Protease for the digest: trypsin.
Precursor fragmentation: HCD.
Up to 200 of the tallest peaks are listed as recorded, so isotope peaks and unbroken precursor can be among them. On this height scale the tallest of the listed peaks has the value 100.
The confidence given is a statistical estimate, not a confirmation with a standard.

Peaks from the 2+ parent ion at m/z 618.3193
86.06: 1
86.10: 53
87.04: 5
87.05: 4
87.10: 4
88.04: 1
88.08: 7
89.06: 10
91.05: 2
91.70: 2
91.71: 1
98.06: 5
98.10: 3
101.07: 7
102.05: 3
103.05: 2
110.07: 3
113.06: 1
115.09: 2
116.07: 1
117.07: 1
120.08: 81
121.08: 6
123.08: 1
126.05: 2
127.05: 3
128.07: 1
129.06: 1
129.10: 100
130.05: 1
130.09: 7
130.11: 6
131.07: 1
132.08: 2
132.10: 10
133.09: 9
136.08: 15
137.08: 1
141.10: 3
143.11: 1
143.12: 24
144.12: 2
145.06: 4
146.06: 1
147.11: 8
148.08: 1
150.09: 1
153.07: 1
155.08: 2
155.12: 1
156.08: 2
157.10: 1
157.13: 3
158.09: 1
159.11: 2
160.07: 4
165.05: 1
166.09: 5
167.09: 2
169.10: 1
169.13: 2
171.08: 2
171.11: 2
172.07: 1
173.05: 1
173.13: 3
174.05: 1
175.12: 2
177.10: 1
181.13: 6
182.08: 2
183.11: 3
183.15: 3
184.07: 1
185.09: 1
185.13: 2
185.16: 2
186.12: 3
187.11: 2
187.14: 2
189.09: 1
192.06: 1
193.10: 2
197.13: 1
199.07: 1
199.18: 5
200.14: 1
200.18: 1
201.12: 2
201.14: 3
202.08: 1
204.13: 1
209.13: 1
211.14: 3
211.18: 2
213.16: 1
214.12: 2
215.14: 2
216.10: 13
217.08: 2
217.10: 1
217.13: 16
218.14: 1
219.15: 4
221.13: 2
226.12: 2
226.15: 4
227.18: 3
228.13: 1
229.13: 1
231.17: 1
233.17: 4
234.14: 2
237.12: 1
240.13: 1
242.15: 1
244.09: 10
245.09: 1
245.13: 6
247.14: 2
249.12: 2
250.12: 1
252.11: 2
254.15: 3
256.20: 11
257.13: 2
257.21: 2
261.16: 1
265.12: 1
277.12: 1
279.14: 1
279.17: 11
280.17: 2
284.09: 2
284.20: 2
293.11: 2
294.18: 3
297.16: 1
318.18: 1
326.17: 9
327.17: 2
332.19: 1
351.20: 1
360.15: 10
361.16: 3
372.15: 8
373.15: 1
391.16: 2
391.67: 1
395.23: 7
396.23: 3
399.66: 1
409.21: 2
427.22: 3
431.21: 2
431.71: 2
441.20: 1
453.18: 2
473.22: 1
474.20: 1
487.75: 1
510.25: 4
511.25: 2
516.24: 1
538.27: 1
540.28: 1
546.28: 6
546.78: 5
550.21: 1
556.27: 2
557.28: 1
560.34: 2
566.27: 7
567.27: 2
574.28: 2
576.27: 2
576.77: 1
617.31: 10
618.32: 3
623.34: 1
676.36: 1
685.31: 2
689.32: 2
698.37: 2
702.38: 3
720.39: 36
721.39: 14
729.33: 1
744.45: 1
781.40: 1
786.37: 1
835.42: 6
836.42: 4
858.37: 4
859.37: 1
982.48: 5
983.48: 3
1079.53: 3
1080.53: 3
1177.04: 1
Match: (+57.02)-VPFDPLDTFK
Estimated probability: 75%
Also possible: something unlisted (25%)
Observed mass: 1234.624 Da
Assigned peaks:
86.10 → immonium L/I
87.10 → immonium L/I iso1
88.04 → immonium D
120.08 → immonium F
121.08 → immonium F iso1
129.10 → a1+
130.09 → y1-NH3+
130.11 → a1+ iso1
147.11 → y1+
157.10 → b1+
183.15 → internal-PL-CO
189.09 → internal-DT-CO
199.07 → internal-DT-H2O
211.14 → internal-PL
217.08 → internal-DT
217.13 → internal-PF-CO
218.14 → internal-PF-CO iso1
221.13 → internal-TF-CO
226.15 → a2+
245.13 → internal-PF
249.12 → internal-TF
254.15 → b2+
294.18 → y2+
326.17 → internal-DPL
327.17 → internal-DPL iso1
360.15 → internal-PFD
361.16 → internal-PFD iso1
395.23 → y3+
396.23 → y3+ iso1
409.21 → y7-H2O++
427.22 → internal-PLDT
441.20 → internal-DPLD
510.25 → y4+
511.25 → y4+ iso1
516.24 → b4+
540.28 → y9++
574.28 → internal-PLDTF
618.32 → precursor++
623.34 → y5+
702.38 → y6-H2O+
720.39 → y6+
721.39 → y6+ iso1
835.42 → y7+
836.42 → y7+ iso1
982.48 → y8+